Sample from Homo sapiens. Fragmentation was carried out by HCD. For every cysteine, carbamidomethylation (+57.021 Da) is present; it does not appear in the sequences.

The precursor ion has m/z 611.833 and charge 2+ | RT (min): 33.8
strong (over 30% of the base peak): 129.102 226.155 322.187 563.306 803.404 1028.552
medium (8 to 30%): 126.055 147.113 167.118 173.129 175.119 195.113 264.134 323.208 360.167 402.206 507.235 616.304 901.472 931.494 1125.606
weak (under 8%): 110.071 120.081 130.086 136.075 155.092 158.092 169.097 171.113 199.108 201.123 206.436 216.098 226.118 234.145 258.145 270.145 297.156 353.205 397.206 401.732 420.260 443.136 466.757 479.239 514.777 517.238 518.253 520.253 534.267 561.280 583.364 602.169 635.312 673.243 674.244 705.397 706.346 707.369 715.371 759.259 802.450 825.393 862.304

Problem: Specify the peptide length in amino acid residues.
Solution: 11 amino acid residues.

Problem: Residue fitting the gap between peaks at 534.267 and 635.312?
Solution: The interval measures 101.045 and matches threonine (T), residue mass 101.048.

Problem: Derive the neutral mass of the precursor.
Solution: Using (m/z − 1.00728) × 2, the mass is 1221.651 Da.

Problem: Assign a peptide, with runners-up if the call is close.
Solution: PPPKPATPDFR
Reliability: near certain, 99%
Other possibilities: none

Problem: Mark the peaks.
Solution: 120.081 imm F; 158.092 y1-NH3; 167.118 a2; 169.097 int(PA); 171.113 int(TP-CO); 175.119 y1; 195.113 b2; 199.108 int(TP); 226.155 int(PK); 270.145 int(PAT); 322.187 y2; 323.208 int(PPK); 402.206 y7 2+; 420.260 b4; 514.777 y9 2+; 517.238 y4-NH3; 534.267 y4; 563.306 y10 2+; 635.312 y5; 706.346 y6; 803.404 y7; 901.472 b9; 931.494 y8; 1028.552 y9; 1125.606 y10

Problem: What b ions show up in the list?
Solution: b2, b4 and b9.

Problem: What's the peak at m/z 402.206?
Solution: That peak, m/z 402.206, is y7 2+: the last 7 residues (PATPDFR), charge 2+.